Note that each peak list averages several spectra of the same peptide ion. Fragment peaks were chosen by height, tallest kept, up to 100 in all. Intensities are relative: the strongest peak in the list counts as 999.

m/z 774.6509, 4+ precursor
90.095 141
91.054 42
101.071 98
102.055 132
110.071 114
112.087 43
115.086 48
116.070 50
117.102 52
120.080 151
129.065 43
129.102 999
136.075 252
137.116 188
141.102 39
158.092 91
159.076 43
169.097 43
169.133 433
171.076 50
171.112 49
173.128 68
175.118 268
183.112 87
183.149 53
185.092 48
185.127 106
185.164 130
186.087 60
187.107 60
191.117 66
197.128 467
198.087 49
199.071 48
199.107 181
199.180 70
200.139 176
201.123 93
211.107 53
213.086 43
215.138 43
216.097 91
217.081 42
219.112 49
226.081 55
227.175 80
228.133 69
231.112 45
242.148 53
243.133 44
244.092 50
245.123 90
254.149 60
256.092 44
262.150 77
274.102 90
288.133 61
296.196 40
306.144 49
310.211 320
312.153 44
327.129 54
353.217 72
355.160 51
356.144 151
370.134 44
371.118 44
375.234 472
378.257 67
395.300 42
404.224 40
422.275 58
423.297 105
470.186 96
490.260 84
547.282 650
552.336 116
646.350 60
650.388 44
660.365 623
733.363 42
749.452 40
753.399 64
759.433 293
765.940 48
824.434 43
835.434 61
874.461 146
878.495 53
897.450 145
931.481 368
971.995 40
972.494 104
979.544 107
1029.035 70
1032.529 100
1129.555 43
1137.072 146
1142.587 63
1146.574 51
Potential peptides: {"PVLLEPIM[Oxidation]KVEVETPEENTGDVIGDLSR": "98%"}
Mods: oxidation on M8; Elemental formula: C134H223N33O48S; Calculated monoisotopic mass: 3094.5744 Da; Bonds covered: 15 of 27; Protein: Elongation factor G (fusA, P0A6M8); Residues the ladder does not order: P1-V2, P6-E17
Peak annotations: imm(E) 102.06, imm(R-NH3) 112.09, y1-NH3 158.09, int TG 159.08, a2 169.13, int IG 171.11, int LS-CO 173.13, y1 175.12, int LS-H2O 183.11, b2 197.13, int NT-H2O 198.09, int TP 199.11, int LL-CO 199.18, int LS 201.12, int LE-CO 215.14, int NT 216.10, int EN-H2O 226.08, int LL 227.18, int LE 243.13, int EN 244.09, y2-NH3 245.12, int TGD-H2O 256.09, y2 262.15, int TGD 274.10, b3 310.21, int PEE 356.14, y3 375.23, a4 395.30, b4 423.30, int PEEN 470.19, y4 490.26, y5 547.28, b5 552.34, y6 660.37, y7 759.43, y8 874.46, y9 931.48, y10 1032.53, y11-NH3 1129.56, y11 1146.57

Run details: This one is from Escherichia coli. Fragmentation | HCD.